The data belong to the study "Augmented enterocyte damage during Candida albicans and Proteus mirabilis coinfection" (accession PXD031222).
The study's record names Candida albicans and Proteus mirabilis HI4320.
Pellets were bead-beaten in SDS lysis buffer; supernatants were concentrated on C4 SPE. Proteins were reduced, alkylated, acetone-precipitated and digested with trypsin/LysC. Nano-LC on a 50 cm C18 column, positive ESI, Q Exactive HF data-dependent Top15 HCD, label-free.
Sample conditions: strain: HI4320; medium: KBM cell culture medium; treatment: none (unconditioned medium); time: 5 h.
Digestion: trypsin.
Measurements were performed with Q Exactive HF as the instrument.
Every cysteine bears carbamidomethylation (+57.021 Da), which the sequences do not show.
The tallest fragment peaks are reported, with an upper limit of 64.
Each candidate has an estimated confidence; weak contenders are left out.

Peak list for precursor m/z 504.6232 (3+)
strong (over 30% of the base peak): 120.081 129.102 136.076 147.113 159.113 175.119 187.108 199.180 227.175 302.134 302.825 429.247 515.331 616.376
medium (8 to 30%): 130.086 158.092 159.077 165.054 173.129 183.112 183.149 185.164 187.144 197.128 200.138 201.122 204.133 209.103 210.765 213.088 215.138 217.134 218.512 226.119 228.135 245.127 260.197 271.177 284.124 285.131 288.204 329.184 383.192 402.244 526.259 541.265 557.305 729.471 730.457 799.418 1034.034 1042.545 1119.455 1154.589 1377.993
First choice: KNPDAVSALTLNIR, probability 0.99
Chemical formula: C65H114N20O21
Theoretical neutral mass: 1510.8467 Da
Error: +0.7 ppm
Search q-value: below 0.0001
Source protein: Carbon-nitrogen hydrolase (PMI3637, B4EX36)
Residues: 237-250
Organism: Proteus mirabilis
Observed mass: 1510.848 Da
Order not shown by the fragments: K1-A5, V6-A8
Identified fragments: y1-NH3 158.092, y1 175.119, b2-NH3 226.119, y2-NH3 271.177, internal PDA 284.124, y2 288.204, internal TLN 329.184, b8-H2O(2+) 383.192, y3 402.244, y4 515.331, b5 526.259, y5 616.376, y6 729.471